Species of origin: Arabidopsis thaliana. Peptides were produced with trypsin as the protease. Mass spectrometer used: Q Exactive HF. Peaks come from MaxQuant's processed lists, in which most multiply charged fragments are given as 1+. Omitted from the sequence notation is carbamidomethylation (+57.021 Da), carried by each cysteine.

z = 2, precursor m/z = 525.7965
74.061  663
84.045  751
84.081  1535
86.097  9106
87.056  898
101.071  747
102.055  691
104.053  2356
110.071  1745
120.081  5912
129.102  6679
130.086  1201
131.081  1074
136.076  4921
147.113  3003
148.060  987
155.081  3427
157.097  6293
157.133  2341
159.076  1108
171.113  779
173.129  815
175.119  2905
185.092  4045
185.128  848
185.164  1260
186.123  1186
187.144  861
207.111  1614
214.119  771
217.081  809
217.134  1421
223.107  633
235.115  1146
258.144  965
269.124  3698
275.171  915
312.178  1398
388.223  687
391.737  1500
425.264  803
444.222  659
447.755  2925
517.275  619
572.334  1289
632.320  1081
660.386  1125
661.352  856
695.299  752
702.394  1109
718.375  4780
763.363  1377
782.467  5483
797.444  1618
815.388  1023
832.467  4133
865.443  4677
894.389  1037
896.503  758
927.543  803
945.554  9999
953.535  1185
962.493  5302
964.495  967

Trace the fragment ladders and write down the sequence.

The precursor's neutral mass is 1049.578 Da, given m/z 525.7965 and charge 2+.

y series, C-terminal residue first, counted from water plus a proton (19.018):
y1 175.119: +156.101 = R
y2 312.178: +137.059 = H
y3 425.264: +113.086 = L/I
y4 572.334: +147.070 = F
y6 782.467: +210.133 = possibly L/I + P
y7 896.503: +114.036 = N
y8 953.535: +57.032 = G
Remainder from the last y ion to MH+: 97.05 = P

The b ladder begins at 1.007 (a proton) and is read from the N-terminus:
b2 155.081: +154.074 = possibly G + P
b3 269.124: +114.043 = N

That gives PGN[gap 210.133]FLHR; these steps do not settle the rest. Each L may be isoleucine.

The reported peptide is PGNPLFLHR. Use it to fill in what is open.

- PL: calculated 210.137, observed 210.133
Peptide mass: 1049.577 Da (calculated).

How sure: secure
Peak identities: 86.10 immonium L/I, 87.06 immonium N, 110.07 immonium H, 120.08 immonium F, 155.08 b2, 175.12 y1, 269.12 b3, 312.18 y2, 391.74 y6 2+, 425.26 y3, 572.33 y4, 782.47 y6, 896.50 y7, 953.54 y8